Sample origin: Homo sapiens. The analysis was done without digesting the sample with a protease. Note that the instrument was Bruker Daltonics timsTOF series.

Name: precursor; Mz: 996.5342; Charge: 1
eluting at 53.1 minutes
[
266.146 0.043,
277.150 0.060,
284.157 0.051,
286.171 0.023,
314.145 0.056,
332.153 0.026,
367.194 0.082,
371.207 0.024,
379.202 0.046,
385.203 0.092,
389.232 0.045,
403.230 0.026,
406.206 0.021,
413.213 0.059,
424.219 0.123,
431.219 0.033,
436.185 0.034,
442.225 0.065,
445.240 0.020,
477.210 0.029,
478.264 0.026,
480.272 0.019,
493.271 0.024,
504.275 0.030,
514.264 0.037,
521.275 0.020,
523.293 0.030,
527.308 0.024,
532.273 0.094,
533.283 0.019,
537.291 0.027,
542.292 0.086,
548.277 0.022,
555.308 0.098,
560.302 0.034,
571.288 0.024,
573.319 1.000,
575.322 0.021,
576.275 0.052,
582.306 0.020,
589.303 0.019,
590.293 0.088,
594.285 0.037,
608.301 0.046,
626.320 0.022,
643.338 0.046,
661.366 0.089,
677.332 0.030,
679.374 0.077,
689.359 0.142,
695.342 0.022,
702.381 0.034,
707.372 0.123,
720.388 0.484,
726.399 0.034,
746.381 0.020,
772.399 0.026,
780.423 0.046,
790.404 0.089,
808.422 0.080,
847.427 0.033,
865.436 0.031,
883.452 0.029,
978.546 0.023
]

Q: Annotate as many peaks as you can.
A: 389.232 y4, 573.319 y6 +PS, 720.388 y7 +F, 883.452 y8 +Y, 277.150 b2 +IY, 424.219 b3 +F, 521.275 b4 +P, 608.301 b5 +S, 707.372 b6 +V, 808.422 b7 +T, 865.436 b8 +G, 555.308 y6-H2O, 702.381 y7-H2O, 590.293 b5-H2O, 689.359 b6-H2O, 790.404 b7-H2O, 847.427 b8-H2O, 493.271 a4, 679.374 a6, 780.423 a7, 266.146 int(PSV-H2O), 284.157 int(PSV), 314.145 int(FPS-H2O), 332.153 int(FPS), 385.203 int(PSVT), 431.219 int(FPSV), 442.225 int(PSVTG)

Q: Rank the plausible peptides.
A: IYFPSVTGI 0.99

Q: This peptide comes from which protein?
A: Solute carrier family 12 member 7 (SLC12A7, Q9Y666), residues 426 to 434 (other genes whose proteins hold it: 1).

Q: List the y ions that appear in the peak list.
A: y4, y6, y7 and y8.